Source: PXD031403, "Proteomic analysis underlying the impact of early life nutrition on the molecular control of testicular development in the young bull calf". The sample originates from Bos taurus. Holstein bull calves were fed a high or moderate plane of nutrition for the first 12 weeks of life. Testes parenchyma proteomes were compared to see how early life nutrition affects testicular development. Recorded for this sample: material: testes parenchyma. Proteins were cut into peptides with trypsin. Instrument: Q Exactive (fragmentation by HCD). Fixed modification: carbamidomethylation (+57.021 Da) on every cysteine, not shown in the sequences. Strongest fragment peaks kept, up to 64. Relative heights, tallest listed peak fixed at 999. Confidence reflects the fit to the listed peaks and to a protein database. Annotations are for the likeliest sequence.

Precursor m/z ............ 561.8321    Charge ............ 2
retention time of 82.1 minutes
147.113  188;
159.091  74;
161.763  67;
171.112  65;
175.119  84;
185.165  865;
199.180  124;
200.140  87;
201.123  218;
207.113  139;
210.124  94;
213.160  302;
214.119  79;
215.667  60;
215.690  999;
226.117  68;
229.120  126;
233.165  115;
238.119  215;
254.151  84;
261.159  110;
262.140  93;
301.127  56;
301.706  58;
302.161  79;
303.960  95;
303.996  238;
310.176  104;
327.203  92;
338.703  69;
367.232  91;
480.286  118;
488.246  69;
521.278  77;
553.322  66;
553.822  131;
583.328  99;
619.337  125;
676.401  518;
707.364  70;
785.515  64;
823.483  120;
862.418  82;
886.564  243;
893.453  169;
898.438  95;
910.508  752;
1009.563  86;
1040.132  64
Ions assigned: {"147.11": "y1", "185.17": "a2", "213.16": "b2", "254.15": "internal PVG", "310.18": "y2", "338.70": "y6^2", "367.23": "internal PVGI", "480.29": "y4", "553.32": "prec-NH3^2", "676.40": "y6", "823.48": "y7", "910.51": "y8", "1009.56": "y9"}
Proposed sequence: LVSFPVGIYK
Conf.: 0.99
Monoisotopic mass: 1121.6485 Da | Intensity explained: 42%